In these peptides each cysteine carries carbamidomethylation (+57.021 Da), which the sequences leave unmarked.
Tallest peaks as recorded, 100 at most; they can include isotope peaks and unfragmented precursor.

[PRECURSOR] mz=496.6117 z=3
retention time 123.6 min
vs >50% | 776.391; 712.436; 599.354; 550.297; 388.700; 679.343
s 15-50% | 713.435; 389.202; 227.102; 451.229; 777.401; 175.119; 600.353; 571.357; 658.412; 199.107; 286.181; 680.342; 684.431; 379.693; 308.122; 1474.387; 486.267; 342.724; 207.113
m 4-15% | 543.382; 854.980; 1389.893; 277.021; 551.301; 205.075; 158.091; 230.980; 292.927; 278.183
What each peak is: 175.119 y1 +R, 451.229 y3 +FE, 550.297 y4 +V, 679.343 y5 +E, 776.391 y6 +P, 388.700 y6 2+, 486.267 b4, 599.354 b5 +I, 712.436 b6 +L, 158.091 y1-NH3, 379.693 y6-H2O 2+, 571.357 a5, 199.107 int PE-CO, 227.102 int PE, 389.202 y6 2+ 13C, 551.301 y4 13C, 600.353 b5 13C, 680.342 y5 13C, 713.435 b6 13C, 777.401 y6 13C
Best candidate: SLREILPEVFER - very high
Formula: C67H110N18O20 | Calculated mass: 1486.8144 Da | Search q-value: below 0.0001 | Organism: Aquifex aeolicus

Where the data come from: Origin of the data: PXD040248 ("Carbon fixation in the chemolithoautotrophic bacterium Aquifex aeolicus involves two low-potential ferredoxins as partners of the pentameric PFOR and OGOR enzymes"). The sample under study is from Aquifex aeolicus. Cleavage enzyme: trypsin. MS instrument: Q Exactive | fragmentation: HCD.